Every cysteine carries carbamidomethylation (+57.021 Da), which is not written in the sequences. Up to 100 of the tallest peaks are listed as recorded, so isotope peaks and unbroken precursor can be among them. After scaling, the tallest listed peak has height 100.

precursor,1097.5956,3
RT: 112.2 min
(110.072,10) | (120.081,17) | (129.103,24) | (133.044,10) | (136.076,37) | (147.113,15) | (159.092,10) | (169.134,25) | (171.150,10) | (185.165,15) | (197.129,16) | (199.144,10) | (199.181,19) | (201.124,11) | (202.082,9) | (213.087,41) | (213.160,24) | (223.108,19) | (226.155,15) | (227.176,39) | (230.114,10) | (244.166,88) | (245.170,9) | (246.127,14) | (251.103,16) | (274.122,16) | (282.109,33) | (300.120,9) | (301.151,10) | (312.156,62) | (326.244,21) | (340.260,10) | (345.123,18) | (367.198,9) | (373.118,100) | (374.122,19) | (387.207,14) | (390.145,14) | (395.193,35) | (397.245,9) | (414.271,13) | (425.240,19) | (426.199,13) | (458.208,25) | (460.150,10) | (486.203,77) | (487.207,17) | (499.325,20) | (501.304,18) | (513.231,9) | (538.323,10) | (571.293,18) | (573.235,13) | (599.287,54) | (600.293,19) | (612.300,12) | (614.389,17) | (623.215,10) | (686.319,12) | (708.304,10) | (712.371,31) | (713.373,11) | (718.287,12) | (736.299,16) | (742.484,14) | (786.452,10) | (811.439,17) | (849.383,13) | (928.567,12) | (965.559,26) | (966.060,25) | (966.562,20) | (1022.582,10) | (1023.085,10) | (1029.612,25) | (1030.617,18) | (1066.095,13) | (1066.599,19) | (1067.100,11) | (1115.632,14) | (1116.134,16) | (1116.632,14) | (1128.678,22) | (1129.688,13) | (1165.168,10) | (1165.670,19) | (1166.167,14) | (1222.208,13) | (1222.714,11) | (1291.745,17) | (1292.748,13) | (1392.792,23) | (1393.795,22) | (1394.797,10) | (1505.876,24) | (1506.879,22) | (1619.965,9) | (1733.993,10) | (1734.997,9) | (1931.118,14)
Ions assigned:
147.113	y1
244.166	y2
414.271	y4
501.304	y5
614.389	y6
742.484	y7
928.567	y8
1029.612	y9
1128.678	y10
1291.745	y11
1392.792	y12
1505.876	y13
1733.993	y15
965.559	y17++
1022.582	y18++
1066.095	y19++
1115.632	y20++
1165.168	y21++
251.103	b2
623.215	b5
736.299	b6
849.383	b7
129.103	y1-H2O
226.155	y2-H2O
397.245	y4-NH3
718.287	b6-H2O
223.108	a2
708.304	a6
282.109	internal SPD-H2O
300.120	internal SPD
301.151	internal VSN
312.156	internal PVD
326.244	internal IIV
340.260	internal III
373.118	internal PDC
387.207	internal CII
425.240	internal PVDI
426.199	internal NPVD
460.150	internal SPDC
486.203	internal PDCI
538.323	internal PVDIL
599.287	internal PDCII
712.371	internal PDCIII
133.044	imm. C(cam)
136.076	imm. Y
159.092	imm. W
245.170	y2 M+1
374.122	internal PDC M+1
487.207	internal PDCI M+1
600.293	internal PDCII M+1
713.373	internal PDCIII M+1
966.060	y17++ M+1
966.562	y17++ M+2
1023.085	y18++ M+1
1030.617	y9 M+1
1066.599	y19++ M+1
1067.100	y19++ M+2
1116.134	y20++ M+1
1116.632	y20++ M+2
1129.688	y10 M+1
1165.670	y21++ M+1
1166.167	y21++ M+2
1292.748	y11 M+1
1393.795	y12 M+1
1394.797	y12 M+2
1506.879	y13 M+1
1734.997	y15 M+1
Top candidate: YSPDCIIIVVSNPVDILTYVTWKLSGLPK, probability 99%
Modified residues: only the fixed ones
Elemental formula: C154H244N34O43S
Precursor mass error: -0.7 ppm
Matched intensity: 72%
Cleavages seen: 22 of 28
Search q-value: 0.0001
Neutral mass: 3289.765 Da
Order taken from the database: Y1-S2, P3-C5, P13-V14, D15-I16, G26-L27

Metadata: The material is from Homo sapiens. The sample: strain: U2OS; material: cells; treatment: MG132 (proteasome inhibitor); dose: 10 µM; time: 4 h; medium: DMEM with 10% fetal bovine serum; extract: diGly (K-ε-GG) antibody enrichment; fraction: pool P1. Cleaved with trypsin. MS/MS on Q Exactive, fragmentation by HCD.